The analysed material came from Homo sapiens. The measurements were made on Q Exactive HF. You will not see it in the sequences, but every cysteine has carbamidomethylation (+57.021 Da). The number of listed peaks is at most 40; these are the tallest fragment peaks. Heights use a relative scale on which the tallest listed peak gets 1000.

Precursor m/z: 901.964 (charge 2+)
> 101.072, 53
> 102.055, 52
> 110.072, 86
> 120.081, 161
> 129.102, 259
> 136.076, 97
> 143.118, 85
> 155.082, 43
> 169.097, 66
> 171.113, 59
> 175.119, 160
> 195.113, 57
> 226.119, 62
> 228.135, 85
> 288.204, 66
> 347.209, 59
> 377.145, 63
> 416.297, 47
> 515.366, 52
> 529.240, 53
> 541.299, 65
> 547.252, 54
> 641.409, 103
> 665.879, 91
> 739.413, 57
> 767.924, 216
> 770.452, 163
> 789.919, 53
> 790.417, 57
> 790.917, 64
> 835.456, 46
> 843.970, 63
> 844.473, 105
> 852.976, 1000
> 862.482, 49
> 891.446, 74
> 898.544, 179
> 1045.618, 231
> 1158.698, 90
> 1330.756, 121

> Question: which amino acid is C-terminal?
Arginine, written R.

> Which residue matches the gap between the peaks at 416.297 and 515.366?
The gap equals 99.069 and corresponds to valine (V), which has a residue mass of 99.068.

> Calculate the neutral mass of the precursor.
That works out to 1801.913 Da: (m/z − 1.00728) × 2.

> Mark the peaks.
175.12 is y1 +R, 288.20 is y2 +L, 416.30 is y3 +K, 515.37 is y4 +V, 171.11 is b2 +GI, 228.14 is b3 +G, 547.25 is b6 +FGD, 641.41 is y6-H3PO4, 770.45 is y7-H3PO4, 898.54 is y8-H3PO4, 1045.62 is y9-H3PO4, 1158.70 is y10-H3PO4, 1330.76 is y12-H3PO4, 665.88 is y12-H3PO4++, 767.92 is y14-H3PO4++, 529.24 is b6-H2O, 143.12 is a2, 852.98 is prec-H3PO4++, 377.15 is int. GFGD, 102.06 is imm E, 120.08 is imm F

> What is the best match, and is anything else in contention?
GIGFGDIFKEGS(+79.97)VKLR (99%)

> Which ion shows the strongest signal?
m/z 852.976 is labelled prec-H3PO4++, which refers to the whole peptide after loss of phosphoric acid.